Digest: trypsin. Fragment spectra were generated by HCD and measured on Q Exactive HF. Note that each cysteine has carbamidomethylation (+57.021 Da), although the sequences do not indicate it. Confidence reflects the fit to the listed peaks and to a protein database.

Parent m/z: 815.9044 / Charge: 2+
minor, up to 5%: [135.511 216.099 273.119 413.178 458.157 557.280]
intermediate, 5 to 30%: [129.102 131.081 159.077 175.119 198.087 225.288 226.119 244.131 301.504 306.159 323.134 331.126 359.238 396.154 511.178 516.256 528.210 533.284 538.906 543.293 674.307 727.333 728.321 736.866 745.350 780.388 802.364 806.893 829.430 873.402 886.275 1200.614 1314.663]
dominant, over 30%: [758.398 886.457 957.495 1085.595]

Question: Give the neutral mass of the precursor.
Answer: Take the m/z, subtract 1.00728, multiply what remains by 2, and you get 1629.794 Da.

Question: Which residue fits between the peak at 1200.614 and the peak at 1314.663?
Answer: The two peaks differ by 114.049; this matches asparagine (N), residue mass 114.043.

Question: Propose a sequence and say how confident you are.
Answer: ASGTNDKAGAPQNLMR [0.99]

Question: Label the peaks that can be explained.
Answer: y1 at 175.12; y2 at 306.16; y4 at 533.28; y6 at 758.40; y7 at 829.43; y8 at 886.46; y9 at 957.50; y10 at 1085.60; y10++ at 543.29; y11 at 1200.61; y12 at 1314.66; y14++ at 736.87; y15++ at 780.39; b2 at 159.08; b3 at 216.10; b7 at 674.31; b8 at 745.35; b9 at 802.36; b10 at 873.40; y4-NH3 at 516.26; b3-H2O at 198.09; b5-H2O at 413.18; b6-H2O at 528.21; b8-H2O at 727.33; b8-NH3 at 728.32; a2 at 131.08; precursor-H2O++ at 806.89; int(PQ) at 226.12; int(DK) at 244.13; int(GTN) at 273.12; int(TND) at 331.13

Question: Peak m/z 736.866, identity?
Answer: That's y14++ at m/z 736.866, in other words the last 14 residues (GTNDKAGAPQNLMR), charge 2+.

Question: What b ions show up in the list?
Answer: b2, b3, b7, b8, b9 and b10.

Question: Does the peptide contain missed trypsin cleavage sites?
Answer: After K7; 1 in total.

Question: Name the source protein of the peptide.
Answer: L-glutamate gamma-semialdehyde dehydrogenase (pruA, A0ABY6IC57), residues 505 to 520.